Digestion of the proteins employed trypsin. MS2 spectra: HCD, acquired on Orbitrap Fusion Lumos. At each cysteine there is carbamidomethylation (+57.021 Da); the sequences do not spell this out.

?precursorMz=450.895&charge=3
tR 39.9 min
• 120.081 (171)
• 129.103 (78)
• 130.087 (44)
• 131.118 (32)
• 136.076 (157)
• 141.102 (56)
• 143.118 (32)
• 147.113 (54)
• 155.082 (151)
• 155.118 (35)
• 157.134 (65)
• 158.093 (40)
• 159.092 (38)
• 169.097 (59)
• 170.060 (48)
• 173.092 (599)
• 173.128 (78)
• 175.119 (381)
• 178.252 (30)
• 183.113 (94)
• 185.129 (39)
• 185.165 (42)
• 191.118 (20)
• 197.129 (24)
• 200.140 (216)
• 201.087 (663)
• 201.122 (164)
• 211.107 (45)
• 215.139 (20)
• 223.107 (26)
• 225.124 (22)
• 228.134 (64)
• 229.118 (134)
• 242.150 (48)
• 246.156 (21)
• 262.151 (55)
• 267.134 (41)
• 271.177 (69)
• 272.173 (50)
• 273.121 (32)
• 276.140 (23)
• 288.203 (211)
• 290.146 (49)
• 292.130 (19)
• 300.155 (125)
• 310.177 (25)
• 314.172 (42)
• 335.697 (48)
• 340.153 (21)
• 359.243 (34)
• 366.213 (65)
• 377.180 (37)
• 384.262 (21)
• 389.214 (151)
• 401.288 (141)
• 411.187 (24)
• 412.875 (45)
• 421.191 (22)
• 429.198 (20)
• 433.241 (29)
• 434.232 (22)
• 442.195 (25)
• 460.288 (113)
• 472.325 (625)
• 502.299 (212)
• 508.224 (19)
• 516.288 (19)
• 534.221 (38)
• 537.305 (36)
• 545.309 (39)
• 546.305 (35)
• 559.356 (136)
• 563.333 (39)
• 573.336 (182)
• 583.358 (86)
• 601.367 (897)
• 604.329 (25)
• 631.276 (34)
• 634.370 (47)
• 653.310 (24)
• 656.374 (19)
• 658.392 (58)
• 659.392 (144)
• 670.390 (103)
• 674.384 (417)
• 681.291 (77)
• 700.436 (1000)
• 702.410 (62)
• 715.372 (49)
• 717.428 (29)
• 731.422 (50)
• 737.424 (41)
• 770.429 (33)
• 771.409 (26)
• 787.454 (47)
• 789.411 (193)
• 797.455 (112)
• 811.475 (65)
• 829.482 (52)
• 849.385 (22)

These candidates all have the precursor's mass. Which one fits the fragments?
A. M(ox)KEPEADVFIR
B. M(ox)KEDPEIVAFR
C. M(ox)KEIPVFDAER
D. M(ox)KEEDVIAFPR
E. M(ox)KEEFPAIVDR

E; M(ox)KEEFPAIVDR. Matched b and y ions by option: 4 for A, 2 for B, 2 for C, 4 for D and 11 for E.

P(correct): 0.99
Annotation: 120.081 (imm. F); 158.093 (y1-NH3+); 175.119 (y1+); 273.121 (y2-NH3+); 276.140 (b2+); 290.146 (y2+); 335.697 (y6++); 389.214 (y3+); 502.299 (y4+); 534.221 (b4+); 573.336 (y5+); 670.390 (y6+); 681.291 (b5+); 849.385 (b7+)
Probably co-isolated: AEVEAILR, charge 2, m/z 450.76; its peaks: 201.087 (b2+); 288.203 (y2+); 300.155 (b3+); 401.288 (y3+); 429.198 (b4+); 472.325 (y4+); 601.367 (y5+); 700.436 (y6+); 829.482 (y7+)